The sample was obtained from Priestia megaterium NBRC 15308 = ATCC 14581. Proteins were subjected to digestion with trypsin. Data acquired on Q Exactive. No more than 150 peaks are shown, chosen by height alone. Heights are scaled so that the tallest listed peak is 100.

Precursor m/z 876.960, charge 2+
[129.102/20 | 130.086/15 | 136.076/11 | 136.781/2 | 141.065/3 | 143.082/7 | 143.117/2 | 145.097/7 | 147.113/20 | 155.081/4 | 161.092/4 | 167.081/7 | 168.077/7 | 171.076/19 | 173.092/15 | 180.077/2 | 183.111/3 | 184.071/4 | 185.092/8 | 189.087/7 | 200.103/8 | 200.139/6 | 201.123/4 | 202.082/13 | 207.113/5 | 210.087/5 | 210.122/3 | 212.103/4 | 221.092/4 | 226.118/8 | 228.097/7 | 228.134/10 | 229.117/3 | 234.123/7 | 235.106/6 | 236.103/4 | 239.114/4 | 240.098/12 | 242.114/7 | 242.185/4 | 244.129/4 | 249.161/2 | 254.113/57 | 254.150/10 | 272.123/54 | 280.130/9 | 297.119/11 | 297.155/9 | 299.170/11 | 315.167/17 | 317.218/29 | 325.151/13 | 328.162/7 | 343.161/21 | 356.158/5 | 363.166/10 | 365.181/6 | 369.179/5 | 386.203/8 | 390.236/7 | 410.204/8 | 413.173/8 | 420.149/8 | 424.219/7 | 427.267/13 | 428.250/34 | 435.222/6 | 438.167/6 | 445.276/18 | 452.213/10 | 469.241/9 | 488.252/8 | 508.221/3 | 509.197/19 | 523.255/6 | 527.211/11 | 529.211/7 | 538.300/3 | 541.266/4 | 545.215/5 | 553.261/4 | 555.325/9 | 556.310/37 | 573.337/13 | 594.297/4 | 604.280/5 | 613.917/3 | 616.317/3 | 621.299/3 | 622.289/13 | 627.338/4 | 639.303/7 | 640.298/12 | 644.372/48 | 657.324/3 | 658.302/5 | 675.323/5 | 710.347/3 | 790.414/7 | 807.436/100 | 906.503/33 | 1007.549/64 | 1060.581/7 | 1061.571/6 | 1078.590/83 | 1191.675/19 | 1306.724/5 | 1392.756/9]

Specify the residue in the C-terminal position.
K, lysine.

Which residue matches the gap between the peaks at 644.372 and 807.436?
Subtraction gives 163.064, which matches the residue mass of tyrosine (Y) (163.063).

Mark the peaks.
- y1, 147.113
- y3, 317.218
- y4, 445.276
- y5, 573.337
- y6, 644.372
- y7, 807.436
- y8, 906.503
- y9, 1007.549
- y10, 1078.590
- y11, 1191.675
- y13, 1392.756
- b2, 189.087
- y1-H2O, 129.102
- y1-NH3, 130.086
- y2-H2O, 242.185
- y4-H2O, 427.267
- y4-NH3, 428.250
- y5-NH3, 556.310
- y7-NH3, 790.414
- y10-H2O, 1060.581
- y10-NH3, 1061.571
- b2-H2O, 171.076
- b3-H2O, 272.123
- b4-H2O, 343.161
- b6-NH3, 545.215
- b7-H2O, 657.324
- b7-NH3, 658.302
- a2, 161.092
- internal TA-CO, 145.097
- internal TA-H2O, 155.081
- internal TA, 173.092
- internal TV-H2O, 183.111
- internal SN-H2O, 184.071
- internal AQ, 200.103
- internal NL-CO, 200.139
- internal TV, 201.123
- internal SN, 202.082
- internal YA-CO, 207.113
- internal NL, 228.134
- internal YA, 235.106
- internal SNL-H2O, 297.155
- internal NLA, 299.170
- internal SNL, 315.167
- internal AQQ, 328.162
- internal YAQ, 363.166
- internal ASNL, 386.203
- internal ATVY, 435.222
- imm(Y), 136.076

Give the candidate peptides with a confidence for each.
STTASNLATVYAQQGLK
Probability correct: 99%

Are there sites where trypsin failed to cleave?
There are none.

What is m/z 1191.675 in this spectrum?
Ion y11 is the peak at m/z 1191.675: the last 11 residues (LATVYAQQGLK), charge 1+.